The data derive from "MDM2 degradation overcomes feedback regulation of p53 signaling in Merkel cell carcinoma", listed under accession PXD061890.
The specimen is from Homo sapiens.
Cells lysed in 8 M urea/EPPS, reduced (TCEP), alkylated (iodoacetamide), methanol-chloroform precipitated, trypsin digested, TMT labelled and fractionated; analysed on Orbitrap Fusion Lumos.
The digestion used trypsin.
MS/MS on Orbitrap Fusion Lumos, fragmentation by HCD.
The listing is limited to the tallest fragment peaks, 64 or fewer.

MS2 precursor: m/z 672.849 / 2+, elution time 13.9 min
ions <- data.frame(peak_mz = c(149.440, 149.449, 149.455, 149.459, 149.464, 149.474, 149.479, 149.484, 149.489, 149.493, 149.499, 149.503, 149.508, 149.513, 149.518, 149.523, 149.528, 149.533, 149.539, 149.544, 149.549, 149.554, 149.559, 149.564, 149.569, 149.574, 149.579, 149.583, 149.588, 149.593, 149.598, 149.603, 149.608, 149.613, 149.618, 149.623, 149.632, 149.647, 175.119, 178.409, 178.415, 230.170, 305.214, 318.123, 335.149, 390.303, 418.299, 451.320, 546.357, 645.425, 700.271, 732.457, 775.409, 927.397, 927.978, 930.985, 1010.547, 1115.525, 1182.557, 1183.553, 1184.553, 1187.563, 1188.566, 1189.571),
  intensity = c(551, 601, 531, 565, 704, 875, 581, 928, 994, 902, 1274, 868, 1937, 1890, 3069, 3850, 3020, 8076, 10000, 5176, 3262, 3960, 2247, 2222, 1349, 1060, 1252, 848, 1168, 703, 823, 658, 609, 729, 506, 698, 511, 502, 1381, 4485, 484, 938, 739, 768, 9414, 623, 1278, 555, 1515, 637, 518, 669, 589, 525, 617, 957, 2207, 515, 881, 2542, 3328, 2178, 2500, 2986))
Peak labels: y1 175.119, y2 335.149, y5 700.271, y7 927.397, b1 418.299, b2 546.357, b3 645.425, b4 732.457, b6 1010.547, y2-NH3 318.123, a1 390.303, tag ion 305.214
Top candidate: [+304.2071]-LQVSYDC[+57.0215]R
ID confidence: firm, 99%
Monoisotopic mass: 1343.6828 Da; Matched intensity: 18%; Bond coverage: 6 of 7; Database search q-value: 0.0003; Protein's organism: Homo sapiens; Observed mass: 1343.683 Da